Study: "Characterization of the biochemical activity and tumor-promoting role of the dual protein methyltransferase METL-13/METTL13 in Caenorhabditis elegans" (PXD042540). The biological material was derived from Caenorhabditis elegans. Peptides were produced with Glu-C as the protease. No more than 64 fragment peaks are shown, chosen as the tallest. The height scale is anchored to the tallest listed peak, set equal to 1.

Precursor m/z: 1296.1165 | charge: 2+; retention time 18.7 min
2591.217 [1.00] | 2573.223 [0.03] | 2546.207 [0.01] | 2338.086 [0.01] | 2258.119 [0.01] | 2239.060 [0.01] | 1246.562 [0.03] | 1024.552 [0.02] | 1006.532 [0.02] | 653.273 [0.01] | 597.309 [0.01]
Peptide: (+26)-TQVNQNITVTGYPGDKPVATM(ox)WE (0.35)
Explained peaks: 1246.562 -> y11 | 597.309 -> b5 | 1024.552 -> b9 | 2258.119 -> b21 | 1006.532 -> b9-H2O